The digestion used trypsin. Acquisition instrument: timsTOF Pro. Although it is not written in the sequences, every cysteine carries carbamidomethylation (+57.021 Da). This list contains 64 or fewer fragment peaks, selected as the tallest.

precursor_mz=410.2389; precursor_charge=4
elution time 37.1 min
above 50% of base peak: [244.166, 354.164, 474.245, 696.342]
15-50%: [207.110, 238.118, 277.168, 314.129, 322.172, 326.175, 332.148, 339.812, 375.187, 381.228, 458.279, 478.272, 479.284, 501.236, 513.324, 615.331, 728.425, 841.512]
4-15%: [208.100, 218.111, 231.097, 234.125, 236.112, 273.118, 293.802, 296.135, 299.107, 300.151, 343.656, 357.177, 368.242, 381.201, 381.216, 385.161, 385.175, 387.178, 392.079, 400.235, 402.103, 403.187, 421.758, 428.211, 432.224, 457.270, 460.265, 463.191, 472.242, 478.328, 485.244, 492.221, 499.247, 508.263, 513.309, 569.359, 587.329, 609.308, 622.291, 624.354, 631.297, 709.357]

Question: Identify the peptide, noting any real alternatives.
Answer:
1. TETAPIALILHPHPK - 99%

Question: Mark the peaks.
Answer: {"244.166": "y2", "728.425": "y6", "314.129": "b3-H2O", "332.148": "b3", "478.272": "y4", "615.331": "y5", "381.228": "y3", "375.187": "a4", "841.512": "y7", "231.097": "b2", "403.187": "b4", "460.265": "y4-H2O", "385.175": "b4-H2O", "513.309": "y9 2+"}

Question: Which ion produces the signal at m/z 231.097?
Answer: The ion b2 gives the peak at m/z 231.097; it corresponds to the first 2 residues (TE), charge 1+.